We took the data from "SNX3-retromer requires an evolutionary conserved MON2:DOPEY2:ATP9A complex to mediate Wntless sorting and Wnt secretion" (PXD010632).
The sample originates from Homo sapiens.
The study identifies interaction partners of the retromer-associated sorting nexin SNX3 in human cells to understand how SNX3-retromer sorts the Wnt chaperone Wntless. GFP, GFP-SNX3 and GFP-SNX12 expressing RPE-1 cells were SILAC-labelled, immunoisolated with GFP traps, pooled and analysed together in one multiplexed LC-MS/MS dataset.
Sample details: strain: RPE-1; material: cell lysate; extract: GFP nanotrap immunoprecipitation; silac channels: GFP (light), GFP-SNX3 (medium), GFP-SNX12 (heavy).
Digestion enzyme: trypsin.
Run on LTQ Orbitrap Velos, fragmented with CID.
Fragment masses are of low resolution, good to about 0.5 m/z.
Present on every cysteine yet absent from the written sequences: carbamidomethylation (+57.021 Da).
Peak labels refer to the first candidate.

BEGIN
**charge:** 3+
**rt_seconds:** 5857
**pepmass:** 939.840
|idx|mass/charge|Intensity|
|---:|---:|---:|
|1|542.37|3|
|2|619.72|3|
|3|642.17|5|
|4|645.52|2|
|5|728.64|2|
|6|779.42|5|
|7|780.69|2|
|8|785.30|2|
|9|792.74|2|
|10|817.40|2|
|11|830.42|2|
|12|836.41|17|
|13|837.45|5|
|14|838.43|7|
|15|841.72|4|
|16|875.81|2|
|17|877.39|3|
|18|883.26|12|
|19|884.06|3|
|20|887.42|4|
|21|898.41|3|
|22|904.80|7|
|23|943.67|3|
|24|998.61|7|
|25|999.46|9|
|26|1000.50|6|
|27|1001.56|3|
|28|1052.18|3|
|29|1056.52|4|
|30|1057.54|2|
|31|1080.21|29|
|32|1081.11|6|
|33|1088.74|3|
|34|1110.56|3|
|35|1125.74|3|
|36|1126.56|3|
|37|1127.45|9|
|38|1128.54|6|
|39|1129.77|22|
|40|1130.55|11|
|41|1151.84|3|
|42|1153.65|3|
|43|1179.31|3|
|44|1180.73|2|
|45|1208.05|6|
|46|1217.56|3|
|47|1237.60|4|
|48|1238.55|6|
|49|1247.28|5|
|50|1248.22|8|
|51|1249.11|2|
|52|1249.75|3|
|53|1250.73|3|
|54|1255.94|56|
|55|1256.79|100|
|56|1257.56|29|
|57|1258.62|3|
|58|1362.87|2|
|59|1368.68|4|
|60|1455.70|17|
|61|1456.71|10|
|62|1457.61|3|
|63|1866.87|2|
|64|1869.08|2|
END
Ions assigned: 542.37 = b6-H2O, 642.17 = y5, 779.42 = y6, 836.41 = y7, 837.45 = y7 M+1, 883.26 = y23(3+), 998.61 = y17(2+), 999.46 = y8, 1000.50 = y8 M+1, 1080.21 = y18(2+), 1088.74 = b20(2+), 1110.56 = y9-NH3, 1127.45 = y9, 1128.54 = y9 M+1, 1129.77 = y19(2+), 1179.31 = y20(2+), 1237.60 = y10-H2O, 1238.55 = y10-NH3, 1249.75 = b12, 1255.94 = y22(2+), 1362.87 = b13, 1368.68 = y11, 1455.70 = y12, 1456.71 = y12 M+1, 1866.87 = y16
Top hit: GLK(+8.01)PGVVYEGQLISIQQYGHQEVTR(+10.01)
Match confidence: 99%
Lower-ranked matches: nothing close
Modifications: a heavy SILAC label on K3 and a heavy SILAC label on R25
Formula: C113[13C]12H199N29[15N]6O38
Theoretical neutral mass: 2816.4940 Da
Intensity explained: 49%
Bonds covered: 15 of 24
Protein: Fibronectin (FN1, P02751)
Residues: 670-694
Precursor neutral mass: 2816.498 Da